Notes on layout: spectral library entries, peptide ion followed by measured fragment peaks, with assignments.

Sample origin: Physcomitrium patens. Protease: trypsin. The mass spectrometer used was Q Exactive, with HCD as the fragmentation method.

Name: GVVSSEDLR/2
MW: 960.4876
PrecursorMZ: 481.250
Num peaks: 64
101.0710 8
102.0549 7 Imm-E
110.0715 21
120.0806 13
121.0775 34
127.0502 36
127.0864 18
129.0808 28
129.1021 100 a2
130.0862 12
131.0960 8
133.0430 32
136.0754 21
137.0722 12
145.0608 15
146.1858 7
147.0756 7
147.1128 29
157.0763 11
157.0969 48 b2
159.1122 11
166.7516 7
167.0499 22
173.0550 13
175.0887 7
175.1188 24 y1
179.1068 16
187.1074 10
187.1587 8
189.1010 9
201.1385 11
205.0965 7
211.1445 8
223.1548 6
231.0883 10
233.0897 27
248.1604 19
253.0946 6
256.1637 9 b3
271.2454 6
276.0645 7
279.0829 6
281.1308 34
288.2030 53 y2
296.1058 12
319.1959 12
331.1516 6
333.0839 8
403.2286 8 y3
419.2049 7
442.7120 7
466.2644 23
506.2672 7
529.2780 7
587.2990 8
619.3040 32 y5
629.3257 20
706.3359 90 y6
724.3673 9
787.3736 12 b8
788.3299 6
789.3559 14
805.3989 47 y7
907.4386 6
Probability correct: 99%

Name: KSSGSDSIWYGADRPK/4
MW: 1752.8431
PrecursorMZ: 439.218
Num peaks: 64
101.0711 5
110.0714 7
120.0808 20
121.0779 12
129.1022 20 y1-H2O
130.0650 14
131.0956 6
132.0806 12
133.0607 10
136.0756 100 Imm-Y
141.1030 7
143.1178 5
147.0766 5
159.0913 71 Imm-W
159.1270 20
170.0594 16
173.0915 6
173.1281 9
175.1202 13
186.1233 19
187.0864 7
187.1069 7
187.1437 9
189.1014 9
201.1240 7
205.1171 10
217.0974 7
221.0914 6
235.1091 6
235.1438 40
250.1210 7
263.1382 7
272.1737 6
305.1286 18
316.1640 11
322.1513 20
325.8264 8
326.1612 9
350.1506 5
400.1907 8 internal-GADR
400.2652 6 y3
403.7125 19 y7 2+
407.1764 6
429.2085 6 b5-H2O
474.2388 6
488.2374 12 y8-NH3 2+
496.7491 9 y8 2+
501.2414 12
515.2931 5 y4
562.2449 13 b6
586.3269 6 y5
599.3497 9
616.2736 53
629.3055 8
631.2629 17 b7-H2O
633.2938 8
643.3550 44 y6
649.2787 14 b7
655.3506 7
663.3441 10
691.3198 12
715.3395 11
746.3795 5
806.4128 27 y7
Probability correct: 99%

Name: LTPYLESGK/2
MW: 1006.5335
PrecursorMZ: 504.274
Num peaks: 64
102.0554 12 Imm-E
103.0526 10
120.0809 17
121.0782 9
125.1072 7
129.1020 29 y1-H2O
130.0860 10 y1-NH3
131.0966 9
136.0752 18 Imm-Y
137.0724 7
142.1223 30
143.1178 8
145.1118 8
147.1124 16 y1
152.1067 11
157.1334 5
159.0919 4
169.1338 8
171.1128 7
173.0919 4
175.1184 8
179.0480 11
185.1282 11
187.0867 8
187.1071 5 y2-NH3
187.1440 56 a2
189.0866 13
199.1807 20
200.1395 6
204.1344 8 y2
215.1387 30 b2
218.1503 8
219.1341 6
221.1402 5
227.1749 11
228.1322 6
233.1286 30 internal-PY-CO
233.1643 6
243.1332 7 internal-LE
245.1129 80
247.1286 14
258.1234 26
261.1237 16 internal-PY
278.1162 12
286.1755 6
291.1658 20 y3
292.1316 8
320.1819 6
374.2070 11 internal-PYL
397.2075 100 y7 2+
402.1960 6 y4-H2O
420.2072 11 y4
440.2829 5
533.2927 38 y5
632.3201 6
634.3221 8
635.3169 5
653.2893 8
666.3190 5
696.3585 33 y6
761.3625 5
762.3817 8
782.3325 20
793.4097 59 y7
Probability correct: 99%